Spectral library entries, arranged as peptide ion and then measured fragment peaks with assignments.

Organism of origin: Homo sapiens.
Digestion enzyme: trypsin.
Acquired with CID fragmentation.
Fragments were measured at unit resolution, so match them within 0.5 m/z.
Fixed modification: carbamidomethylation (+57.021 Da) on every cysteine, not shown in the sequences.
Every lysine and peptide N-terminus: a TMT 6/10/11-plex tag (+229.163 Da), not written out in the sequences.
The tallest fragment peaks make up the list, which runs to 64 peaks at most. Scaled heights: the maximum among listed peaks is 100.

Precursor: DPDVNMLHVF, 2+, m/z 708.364
209.1	1	?
230.1	1	?
237.1	3	?
279.0	3	?
345.2	5	b1
376.2	6	?
377.2	1	?
385.7	1	?
402.2	7	y3
451.1	4	?
489.2	1	?
507.8	2	?
512.7	2	?
515.1	2	?
554.4	1	?
557.3	10	b3
561.4	1	?
562.3	11	?
565.3	1	?
567.4	4	?
569.2	7	?
576.3	100	b8 2+
578.0	1	?
589.2	1	?
595.1	2	?
611.8	6	?
625.9	71	b9 2+
634.9	7	?
646.1	1	?
656.0	3	?
661.3	1	?
663.6	2	?
672.2	2	?
673.3	1	?
675.2	2	?
676.2	5	?
678.4	1	?
680.1	2	?
681.3	1	?
685.5	2	?
686.6	1	?
690.2	5	?
691.3	3	?
693.3	1	?
694.2	2	?
696.4	3	?
697.2	2	?
699.5	13	parent-H2O 2+
725.4	1	?
770.2	6	b5
817.9	1	?
859.4	4	y7
865.8	2	?
874.7	1	?
901.4	10	b6
906.2	1	?
986.6	2	?
1014.6	43	b7
1024.4	2	?
1040.3	2	?
1071.4	4	y9
1137.8	7	?
1151.4	1	?
1258.4	2	?
Confidence in the match: near certain, 99%

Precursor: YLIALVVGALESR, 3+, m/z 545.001
221.1	5	?
250.3	5	?
256.1	9	?
262.1	15	y2
274.0	6	?
319.0	6	?
338.3	5	?
339.4	14	?
361.3	5	?
366.1	7	y7 2+
373.1	6	y3-H2O
389.1	5	?
391.2	33	y3
402.2	9	?
411.2	5	?
412.9	5	?
415.3	10	?
416.2	7	?
420.2	37	?
429.2	5	?
442.1	8	?
443.4	8	?
444.9	5	?
451.9	62	b6 2+
455.1	7	?
457.2	21	?
458.2	31	?
459.0	8	?
463.3	11	y9-H2O 2+
471.2	10	?
473.1	6	?
479.0	9	?
482.5	11	?
485.1	8	?
486.1	7	?
487.2	10	y4-NH3
489.3	6	?
499.2	10	?
501.4	67	b7 2+
504.1	31	y4
508.3	6	?
509.2	14	?
510.3	7	?
515.3	7	?
527.1	100	?
528.1	13	?
529.8	27	b8 2+
533.3	11	?
536.0	24	?
565.4	33	b9 2+
575.2	20	y5
576.2	5	y5 13C
614.4	5	?
621.8	36	b10 2+
632.1	64	y6
633.1	12	y6 13C
686.2	9	b11 2+
686.9	6	?
690.5	5	b4
731.2	17	y7
732.3	6	y7 13C
803.2	9	?
814.3	6	?
902.6	14	b6
Confidence in the match: near certain, 99%